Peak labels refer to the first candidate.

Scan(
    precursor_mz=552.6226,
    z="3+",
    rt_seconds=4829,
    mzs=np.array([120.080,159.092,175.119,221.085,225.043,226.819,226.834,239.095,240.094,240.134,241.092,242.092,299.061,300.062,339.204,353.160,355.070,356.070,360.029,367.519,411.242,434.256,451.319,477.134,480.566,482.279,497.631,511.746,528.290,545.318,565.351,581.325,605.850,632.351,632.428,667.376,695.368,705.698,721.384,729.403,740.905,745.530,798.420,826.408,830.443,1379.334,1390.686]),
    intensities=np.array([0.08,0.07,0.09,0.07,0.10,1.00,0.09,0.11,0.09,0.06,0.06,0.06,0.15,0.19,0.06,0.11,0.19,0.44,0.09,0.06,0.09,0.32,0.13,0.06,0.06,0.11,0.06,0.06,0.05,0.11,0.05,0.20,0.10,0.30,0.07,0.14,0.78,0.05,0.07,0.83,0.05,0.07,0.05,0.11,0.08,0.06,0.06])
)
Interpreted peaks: 175.119 = y1 | 545.318 = y4 | 632.351 = y5 | 729.403 = y6 | 830.443 = y7 | 434.256 = b1 | 581.325 = b2 | 695.368 = b3 | 826.408 = b4 | 528.290 = y4-NH3 | 667.376 = a3 | 120.080 = imm. F | 159.092 = imm. W
Match: (tmtpro)-EFNMTPSWLAR [99%]
Mods: a TMTpro tag on the N-terminus; Chemical formula: C69[13C]7H115N17[15N]2O20S; Theoretical neutral mass: 1654.8462 Da; Matched intensity: 43%; Bonds covered: 8 of 10; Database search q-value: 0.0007; Protein match: Outer membrane protein (Bd0883, Q6MPH1); Location: 155-165; Observed mass: 1654.846 Da; Residues whose order the peaks leave open: W8-A10

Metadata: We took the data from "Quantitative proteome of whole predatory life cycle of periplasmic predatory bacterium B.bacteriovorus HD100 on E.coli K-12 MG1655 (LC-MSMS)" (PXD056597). Taxonomy: Bdellovibrio bacteriovorus HD100. Experimental condition: strain: HD100 and K-12 MG1655; material: cell pellet; genotype: wild type; medium: Ca/HEPES buffer. Proteolytic enzyme: trypsin. Spectrometer: Orbitrap Fusion Lumos.